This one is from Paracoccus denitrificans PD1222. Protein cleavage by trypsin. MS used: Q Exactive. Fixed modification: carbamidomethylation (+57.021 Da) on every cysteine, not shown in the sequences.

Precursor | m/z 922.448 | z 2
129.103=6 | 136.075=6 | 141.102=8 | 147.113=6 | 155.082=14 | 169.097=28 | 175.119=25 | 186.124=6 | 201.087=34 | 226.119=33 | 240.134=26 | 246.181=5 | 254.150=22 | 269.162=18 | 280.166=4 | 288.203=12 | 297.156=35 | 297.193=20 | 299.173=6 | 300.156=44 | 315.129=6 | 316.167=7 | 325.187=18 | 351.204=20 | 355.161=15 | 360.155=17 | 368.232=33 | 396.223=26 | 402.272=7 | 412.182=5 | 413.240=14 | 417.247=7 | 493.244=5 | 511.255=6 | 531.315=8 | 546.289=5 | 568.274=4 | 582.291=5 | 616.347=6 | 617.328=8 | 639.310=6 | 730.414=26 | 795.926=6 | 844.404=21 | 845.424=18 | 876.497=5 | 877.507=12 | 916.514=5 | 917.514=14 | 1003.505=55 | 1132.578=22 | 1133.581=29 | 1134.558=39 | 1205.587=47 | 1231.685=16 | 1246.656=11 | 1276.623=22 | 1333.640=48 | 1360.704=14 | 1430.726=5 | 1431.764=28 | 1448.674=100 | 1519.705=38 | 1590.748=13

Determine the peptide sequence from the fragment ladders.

Precursor m/z = 922.448, charge = 2+, neutral mass = 1842.881 Da.

y series, read from the C-terminus, starting from water plus a proton (19.018):
y1 175.119: +156.101 = R
y2 288.203: +113.084 = L/I
y3 417.247: +129.044 = E
y4 546.289: +129.042 = E
y5 617.328: +71.039 = A
y6 730.414: +113.086 = L/I
y7 845.424: +115.010 = D
y9 1003.505: +158.081 = a gap consistent with A + S, or G + T
y10 1134.558: +131.053 = M
y11 1205.587: +71.029 = A
y12 1276.623: +71.036 = A
y13 1333.640: +57.017 = G
y14 1448.674: +115.034 = D
y15 1519.705: +71.031 = A
y16 1590.748: +71.043 = A
Subtracting the last y ion from MH+: 253.14 = a gap consistent with P + R

b series, read from the N-terminus, beginning at a proton (1.007):
b? 254.150: +253.143 = a gap consistent with P + R
b? 325.187: +71.037 = A
b? 396.223: +71.036 = A
b? 511.255: +115.032 = D
b? 568.274: +57.019 = G
b? 639.310: +71.036 = A

Sequence with mass gaps: {253.143}AADGAAM{158.081}DLAEELR. L stands for leucine or isoleucine, which have the same mass.

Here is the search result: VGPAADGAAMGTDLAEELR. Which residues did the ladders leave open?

VGP accounts for the 253.143 gap (calc. 253.143).
GT accounts for the 158.081 gap (calc. 158.069).
The peptide's calculated mass is 1842.878 Da.

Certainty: near certain, 99%
Fragment assignments: [(175.119, "y1"), (288.203, "y2"), (417.247, "y3"), (546.289, "y4"), (617.328, "y5"), (730.414, "y6"), (845.424, "y7"), (1003.505, "y9"), (1134.558, "y10"), (1205.587, "y11"), (1276.623, "y12"), (1333.640, "y13"), (1448.674, "y14"), (1519.705, "y15"), (1590.748, "y16"), (844.404, "y17(2+)"), (254.150, "b3"), (325.187, "b4"), (396.223, "b5"), (511.255, "b6"), (568.274, "b7"), (639.310, "b8"), (493.244, "b6-18"), (129.103, "a2"), (297.193, "a4"), (368.232, "a5"), (141.102, "int PA-28"), (155.082, "int GP"), (169.097, "int PA"), (226.119, "int GPA"), (240.134, "int PAA"), (297.156, "int GPAA"), (315.129, "int AADG"), (355.161, "int PAAD"), (412.182, "int PAADG")]
Probably mixed in: AEVIANLSEGQTVEGVVK (2+), giving y1 147.113, b2 201.087, y2 246.181, b3 300.156, y4 402.272, b4 413.240, y5 531.315, y9 916.514